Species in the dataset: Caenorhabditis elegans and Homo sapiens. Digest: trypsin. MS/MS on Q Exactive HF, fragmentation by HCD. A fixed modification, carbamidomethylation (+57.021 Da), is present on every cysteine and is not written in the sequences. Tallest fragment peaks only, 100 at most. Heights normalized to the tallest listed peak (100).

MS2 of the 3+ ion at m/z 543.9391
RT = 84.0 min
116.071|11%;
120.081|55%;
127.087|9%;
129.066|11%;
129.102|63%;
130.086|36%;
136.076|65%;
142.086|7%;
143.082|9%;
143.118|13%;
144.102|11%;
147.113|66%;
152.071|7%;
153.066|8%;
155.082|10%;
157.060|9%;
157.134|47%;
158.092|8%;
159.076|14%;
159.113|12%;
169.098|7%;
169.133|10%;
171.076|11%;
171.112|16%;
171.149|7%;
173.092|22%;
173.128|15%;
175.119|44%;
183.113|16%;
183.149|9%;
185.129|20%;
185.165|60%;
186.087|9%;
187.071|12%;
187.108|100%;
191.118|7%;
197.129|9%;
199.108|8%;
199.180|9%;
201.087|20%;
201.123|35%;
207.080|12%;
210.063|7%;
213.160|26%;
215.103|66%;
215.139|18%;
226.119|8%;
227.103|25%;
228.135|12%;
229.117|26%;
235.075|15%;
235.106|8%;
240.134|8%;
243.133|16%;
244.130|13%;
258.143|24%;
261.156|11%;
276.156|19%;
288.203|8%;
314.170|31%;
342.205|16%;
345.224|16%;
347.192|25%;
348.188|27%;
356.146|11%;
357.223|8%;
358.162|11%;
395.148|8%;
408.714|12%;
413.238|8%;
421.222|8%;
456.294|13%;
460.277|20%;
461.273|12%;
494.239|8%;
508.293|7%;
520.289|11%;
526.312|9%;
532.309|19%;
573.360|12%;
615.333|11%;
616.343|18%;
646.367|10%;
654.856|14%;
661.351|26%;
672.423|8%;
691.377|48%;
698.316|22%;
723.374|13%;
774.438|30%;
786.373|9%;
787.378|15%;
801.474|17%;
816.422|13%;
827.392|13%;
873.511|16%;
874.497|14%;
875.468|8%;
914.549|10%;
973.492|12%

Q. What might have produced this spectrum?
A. M[Oxidation]SSPCHIEVILAEK - 99%

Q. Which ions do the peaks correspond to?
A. y_1-H2O = 129.102, y_1-NH3 = 130.086, y_1 = 147.113, b_2-CH4SO = 171.076, a_2 = 207.080, b_2 = 235.075, y_2-H2O = 258.143, y_2 = 276.156, y_3 = 347.192, y_4 = 460.277, y_9^2 = 526.312, y_5 = 573.360, y_11^2 = 654.856, y_6 = 672.423, y_7 = 801.474, y_8 = 914.549